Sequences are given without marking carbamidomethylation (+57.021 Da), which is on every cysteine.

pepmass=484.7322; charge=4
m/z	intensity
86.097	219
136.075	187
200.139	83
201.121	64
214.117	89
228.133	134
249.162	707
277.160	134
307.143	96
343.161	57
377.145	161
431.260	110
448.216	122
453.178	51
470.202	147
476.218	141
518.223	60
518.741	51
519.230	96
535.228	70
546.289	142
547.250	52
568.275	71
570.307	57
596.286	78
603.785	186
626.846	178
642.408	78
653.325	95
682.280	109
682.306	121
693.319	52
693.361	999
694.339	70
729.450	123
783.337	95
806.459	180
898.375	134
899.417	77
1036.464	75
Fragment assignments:
mz,ion
307.143,y2
470.202,y3
898.375,y7
518.223,y8++
228.133,b2
343.161,b3
453.178,y3-NH3
694.339,y12-H2O++
603.785,b12-H2O++
200.139,a2
86.097,imm(L/I)
136.075,imm(Y)
Candidates: {"NLDSTTVAVHGEEIYCK": "90%"}
Mods: only the fixed ones | Molecular formula: C82H130N22O30S | Calculated monoisotopic mass: 1934.9044 Da | Mass error: -2.4 ppm | Share of listed intensity explained: 25% | Backbone bonds with an ion: 6 of 16 | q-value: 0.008 | Protein: Cysteine and glycine-rich protein 1 (CSRP1, P21291) | Residues: 43-59 | Taxon: Homo sapiens | Order taken from the database: N1-L2, S4-V9, G11-I14, C16-K17

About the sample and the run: Sample: Homo sapiens. Tryptic digest of 4 µg cell lysate injected directly on a 2 m, 100 µm i.d. monolithic silica C18 capillary column; 8 h gradient at 500 nL/min; TripleTOF 5600; UniProt search, 1% FDR. The proteins had been digested by trypsin. Note that the instrument was TripleTOF 5600.